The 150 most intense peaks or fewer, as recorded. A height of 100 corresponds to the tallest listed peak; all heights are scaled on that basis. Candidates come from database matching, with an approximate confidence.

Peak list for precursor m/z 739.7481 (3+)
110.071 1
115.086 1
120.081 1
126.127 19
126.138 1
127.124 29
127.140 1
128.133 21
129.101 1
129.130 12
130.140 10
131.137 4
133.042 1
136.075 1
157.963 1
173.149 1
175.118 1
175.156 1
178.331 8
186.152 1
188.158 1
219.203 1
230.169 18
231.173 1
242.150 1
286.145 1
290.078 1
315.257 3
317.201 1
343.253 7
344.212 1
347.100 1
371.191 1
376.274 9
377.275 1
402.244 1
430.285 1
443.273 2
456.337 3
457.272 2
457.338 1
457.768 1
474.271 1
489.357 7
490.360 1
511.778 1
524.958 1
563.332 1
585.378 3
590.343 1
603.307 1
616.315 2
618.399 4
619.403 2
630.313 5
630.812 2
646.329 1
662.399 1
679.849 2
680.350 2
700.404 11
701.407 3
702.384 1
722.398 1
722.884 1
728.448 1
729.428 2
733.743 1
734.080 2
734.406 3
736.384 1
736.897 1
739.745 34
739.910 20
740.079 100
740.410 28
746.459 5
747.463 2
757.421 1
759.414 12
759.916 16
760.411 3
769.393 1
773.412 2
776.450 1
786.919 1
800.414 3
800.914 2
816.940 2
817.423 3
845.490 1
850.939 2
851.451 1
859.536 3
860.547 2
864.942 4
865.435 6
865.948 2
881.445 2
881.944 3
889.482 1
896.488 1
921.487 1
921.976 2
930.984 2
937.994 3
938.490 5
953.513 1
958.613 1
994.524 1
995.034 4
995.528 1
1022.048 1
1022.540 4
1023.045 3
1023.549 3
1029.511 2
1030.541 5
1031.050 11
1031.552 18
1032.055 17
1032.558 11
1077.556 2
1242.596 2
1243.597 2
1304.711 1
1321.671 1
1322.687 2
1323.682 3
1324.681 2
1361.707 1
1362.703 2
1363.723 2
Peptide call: (+229.16)-LIEDGRGC(+57.02)EVIQEIK(+229.16)
Est. probability: 99%
Elemental formula: C90[13C]8H167N23[15N]2O30S
Monoisotopic mass: 2216.2240 Da
Precursor mass error: -0.7 ppm
Cleavages seen: 12 of 14
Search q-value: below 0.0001
Source protein: RNA-binding protein RO60 (RO60, P10155)
Location: 64-78
Organism: Homo sapiens
Residues whose order the peaks leave open: G7-E9
Fragment ions: 376.274 = y_1, 489.357 = y_2, 618.399 = y_3, 746.459 = y_4, 859.536 = y_5, 958.613 = y_6, 1304.711 = y_9, 759.414 = y_11(2+), 816.940 = y_12(2+), 881.445 = y_13(2+), 937.994 = y_14(2+), 343.253 = b_1, 456.337 = b_2, 585.378 = b_3, 700.404 = b_4, 757.421 = b_5, 457.272 = b_6(2+), 630.313 = b_9(2+), 679.849 = b_10(2+), 736.384 = b_11(2+), 800.414 = b_12(2+), 864.942 = b_13(2+), 921.487 = b_14(2+), 728.448 = y_4-H2O, 729.428 = y_4-NH3, 722.398 = y_10-NH3(2+), 896.488 = b_6-NH3, 953.513 = b_7-NH3, 1242.596 = b_9-NH3, 315.257 = a_1, 733.743 = prec-H2O(3+), 739.745 = prec(3+), 347.100 = GC(+57.02)E internal, 371.191 = IQE internal, 133.042 = imm. C(cam), 230.169 = whole tag, 126.127 = reporter, 127.124 = reporter, 127.140 = reporter, 128.133 = reporter, 129.130 = reporter, 130.140 = reporter, 131.137 = reporter, 231.173 = whole tag+i, 377.275 = y_1+i, 457.338 = b_2+i, 490.360 = y_2+i, 619.403 = y_3+i, 630.812 = b_9(2+)+i, 680.350 = b_10(2+)+i, 701.407 = b_4+i, 734.080 = prec-H2O(3+)+i, 747.463 = y_4+i, 759.916 = y_11(2+)+i, 760.411 = y_11(2+)+2i, 800.914 = b_12(2+)+i, 881.944 = y_13(2+)+i, 938.490 = y_14(2+)+i, 1243.597 = b_9-NH3+i

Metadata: Sample organism: Homo sapiens. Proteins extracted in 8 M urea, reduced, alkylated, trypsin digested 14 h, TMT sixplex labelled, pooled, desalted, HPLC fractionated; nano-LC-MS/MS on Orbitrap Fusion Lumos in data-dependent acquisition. Sample details: material: cultured cells. The proteins were cleaved with trypsin. Note that the data were acquired on Orbitrap Fusion Lumos with HCD fragmentation.